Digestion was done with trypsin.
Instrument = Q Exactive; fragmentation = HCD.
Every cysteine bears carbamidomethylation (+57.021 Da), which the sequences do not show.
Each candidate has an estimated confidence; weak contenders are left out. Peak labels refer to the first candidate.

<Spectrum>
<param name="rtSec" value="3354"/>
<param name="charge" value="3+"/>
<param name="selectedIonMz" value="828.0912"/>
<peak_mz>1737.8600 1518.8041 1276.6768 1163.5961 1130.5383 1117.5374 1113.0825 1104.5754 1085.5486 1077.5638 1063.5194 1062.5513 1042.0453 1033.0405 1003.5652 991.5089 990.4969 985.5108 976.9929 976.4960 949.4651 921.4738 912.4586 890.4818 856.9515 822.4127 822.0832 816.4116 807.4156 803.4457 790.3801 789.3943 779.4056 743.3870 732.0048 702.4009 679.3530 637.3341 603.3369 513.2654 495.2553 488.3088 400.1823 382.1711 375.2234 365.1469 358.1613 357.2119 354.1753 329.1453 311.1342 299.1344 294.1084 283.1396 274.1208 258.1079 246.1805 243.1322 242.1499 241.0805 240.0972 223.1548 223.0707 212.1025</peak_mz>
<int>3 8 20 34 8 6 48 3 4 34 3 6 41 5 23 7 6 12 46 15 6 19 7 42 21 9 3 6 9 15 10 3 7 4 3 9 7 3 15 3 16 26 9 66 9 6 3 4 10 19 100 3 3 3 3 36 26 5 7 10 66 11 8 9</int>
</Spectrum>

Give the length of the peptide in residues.
21 residues in total.

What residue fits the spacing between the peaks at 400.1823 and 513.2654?
Subtraction gives 113.0831, which matches the residue mass of leucine or isoleucine (L/I) (113.0841).

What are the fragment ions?
* 246.18 = y2
* 375.22 = y3
* 488.31 = y4
* 603.34 = y5
* 702.40 = y6
* 803.45 = y7
* 890.48 = y8
* 1003.57 = y9
* 1163.60 = y10
* 1276.68 = y11
* 1518.80 = y12
* 856.95 = y14++
* 921.47 = y15++
* 985.51 = y16++
* 1042.05 = y17++
* 1077.56 = y18++
* 1113.08 = y19++
* 258.11 = b2
* 329.15 = b3
* 400.18 = b4
* 513.27 = b5
* 357.21 = y3-H2O
* 976.50 = y16-H2O++
* 976.99 = y16-NH3++
* 1033.04 = y17-H2O++
* 1104.58 = y19-NH3++
* 240.10 = b2-H2O
* 241.08 = b2-NH3
* 311.13 = b3-H2O
* 382.17 = b4-H2O
* 495.26 = b5-H2O
* 822.08 = prec-H2O+++
* 822.41 = prec-NH3+++
* 242.15 = LQ internal
* 243.13 = LE internal
* 274.12 = LC internal
* 358.16 = DLE internal

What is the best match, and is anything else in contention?
EQAALQEGHK(+114.04)LCLSTVDLEVK 99%

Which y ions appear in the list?
y2, y3, y4, y5, y6, y7, y8, y9, y10, y11, y12, y14, y15, y16, y17, y18 and y19.